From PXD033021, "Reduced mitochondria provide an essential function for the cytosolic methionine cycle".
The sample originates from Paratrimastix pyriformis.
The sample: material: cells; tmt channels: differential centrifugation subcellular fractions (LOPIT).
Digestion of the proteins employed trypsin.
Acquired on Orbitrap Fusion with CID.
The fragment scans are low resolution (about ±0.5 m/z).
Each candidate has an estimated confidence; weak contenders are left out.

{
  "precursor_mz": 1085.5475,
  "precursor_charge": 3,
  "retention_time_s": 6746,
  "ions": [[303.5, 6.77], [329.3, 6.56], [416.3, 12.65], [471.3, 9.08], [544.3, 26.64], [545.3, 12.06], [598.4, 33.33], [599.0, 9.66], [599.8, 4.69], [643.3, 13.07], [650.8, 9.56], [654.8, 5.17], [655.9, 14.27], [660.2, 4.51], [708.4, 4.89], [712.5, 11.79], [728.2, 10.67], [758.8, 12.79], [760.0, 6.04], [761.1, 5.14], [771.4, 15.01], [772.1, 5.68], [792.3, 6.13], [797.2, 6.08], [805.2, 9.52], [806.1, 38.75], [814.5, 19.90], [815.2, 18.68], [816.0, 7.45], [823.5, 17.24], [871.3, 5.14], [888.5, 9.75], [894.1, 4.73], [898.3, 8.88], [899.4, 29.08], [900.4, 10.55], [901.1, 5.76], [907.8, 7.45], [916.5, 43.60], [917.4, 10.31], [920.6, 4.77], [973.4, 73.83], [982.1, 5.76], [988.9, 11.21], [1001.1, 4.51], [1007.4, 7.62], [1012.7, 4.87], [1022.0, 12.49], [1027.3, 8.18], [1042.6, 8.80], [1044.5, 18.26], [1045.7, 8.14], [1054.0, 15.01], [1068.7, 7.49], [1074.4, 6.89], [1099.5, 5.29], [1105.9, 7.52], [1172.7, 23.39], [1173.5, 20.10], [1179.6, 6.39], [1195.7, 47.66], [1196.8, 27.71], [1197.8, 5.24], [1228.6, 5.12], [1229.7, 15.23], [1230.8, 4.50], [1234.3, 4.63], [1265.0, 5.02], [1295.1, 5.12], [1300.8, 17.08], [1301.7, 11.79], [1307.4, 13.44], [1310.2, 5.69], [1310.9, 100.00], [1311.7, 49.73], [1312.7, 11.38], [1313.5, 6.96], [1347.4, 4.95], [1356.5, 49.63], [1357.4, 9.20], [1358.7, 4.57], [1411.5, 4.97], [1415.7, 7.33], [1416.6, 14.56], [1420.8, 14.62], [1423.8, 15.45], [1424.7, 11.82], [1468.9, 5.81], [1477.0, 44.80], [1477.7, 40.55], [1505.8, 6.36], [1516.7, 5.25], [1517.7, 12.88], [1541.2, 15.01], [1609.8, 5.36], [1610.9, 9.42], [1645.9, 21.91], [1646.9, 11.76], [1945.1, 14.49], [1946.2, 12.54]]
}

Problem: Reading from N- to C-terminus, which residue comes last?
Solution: Arginine [R].

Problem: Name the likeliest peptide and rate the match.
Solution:
#1 (+229.16)-VAAQESTQQGADTEWIDPAQQQVQLGAR (0.99)

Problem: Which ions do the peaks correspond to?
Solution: {"y4": 416.3, "y5 +Q": 544.3, "y6 +V": 643.3, "y7 +Q": 771.4, "y11": 1195.7, "y11^2+": 598.4, "y12 +D": 1310.9, "y12^2+": 655.9, "y13 +I": 1423.8, "y13^2+": 712.5, "y14 +W": 1609.8, "y16^2+ +TE": 920.6, "b1 +(+229.16)-V": 329.3, "b3 +AA": 471.3, "b5 +QE": 728.2, "b8 +STQ": 1044.5, "b9 +Q": 1172.7, "b10 +G": 1229.7, "b11 +A": 1300.8, "b12 +D": 1415.7, "b13 +T": 1516.7, "b14 +E": 1645.9, "b14^2+": 823.5, "b16 +WI": 1945.1, "b16^2+": 973.4, "b23^2+": 1356.5, "b25^2+ +QL": 1477.0, "b27^2+ +GA": 1541.2, "b14-H2O^2+": 814.5, "b23-H2O^2+": 1347.4, "a7": 888.5, "y8 or b7-NH3": 899.4, "b7 or b15^2+": 916.5, "y5 13C": 545.3, "b9 13C": 1173.5, "y11 13C": 1196.8, "b10 13C": 1230.8, "b11 13C": 1301.7, "y12 13C": 1311.7, "y13 13C": 1424.7, "b14 13C": 1646.9, "b16 13C": 1946.2}

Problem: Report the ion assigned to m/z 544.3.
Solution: Ion: y5. m/z: 544.3. Corresponds to the last 5 residues (QLGAR), charge 1+.